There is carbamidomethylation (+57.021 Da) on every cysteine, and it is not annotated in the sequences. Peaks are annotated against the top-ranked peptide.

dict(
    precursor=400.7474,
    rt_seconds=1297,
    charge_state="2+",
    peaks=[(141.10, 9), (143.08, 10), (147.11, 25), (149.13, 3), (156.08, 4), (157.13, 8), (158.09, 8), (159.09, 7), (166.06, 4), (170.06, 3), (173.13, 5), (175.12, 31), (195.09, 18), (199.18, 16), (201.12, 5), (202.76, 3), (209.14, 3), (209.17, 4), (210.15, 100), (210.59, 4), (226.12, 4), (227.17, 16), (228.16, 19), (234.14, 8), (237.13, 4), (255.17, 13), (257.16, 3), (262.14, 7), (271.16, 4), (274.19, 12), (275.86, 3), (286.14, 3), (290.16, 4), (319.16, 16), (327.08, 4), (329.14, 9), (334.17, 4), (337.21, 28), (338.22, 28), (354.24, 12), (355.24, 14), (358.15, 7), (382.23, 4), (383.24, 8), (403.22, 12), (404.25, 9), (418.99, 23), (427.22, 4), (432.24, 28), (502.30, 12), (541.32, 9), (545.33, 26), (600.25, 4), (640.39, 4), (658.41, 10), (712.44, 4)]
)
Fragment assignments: b2 143.08, y1 147.11, y2 262.14, y3 319.16, y4 432.24, y5 545.33, y6 658.41
Proposed sequence: AAILIGDK
Posterior probability: 0.99
Competing matches: -
Theoretical neutral mass: 799.4804 Da; Precursor error: -0.1 ppm; Matched intensity: 19%; Bond coverage: 6 of 7; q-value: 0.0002; Protein: Heat shock-related 70 kDa protein 2 (HSPA2, P54652); Location: 380-387; Measured neutral mass: 799.480 Da; Specificity: one end was not made by the enzyme

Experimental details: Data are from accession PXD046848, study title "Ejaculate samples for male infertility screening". Origin (species): Homo sapiens. The study compares the proteome of whole ejaculate with the proteomes of seminal plasma and spermatozoa separated from the same ejaculate. The aim is to judge whether ejaculate can serve as a simple specimen for protein markers of male fertility. Semen came from three healthy normozoospermic fertile donors; each fraction was measured by label-free shotgun proteomics with technical replicate injections. Conditions of this sample: material: whole ejaculate; clinical group: healthy normozoospermic fertile. Proteins were proteolysed with trypsin. Data acquired on Q Exactive HF.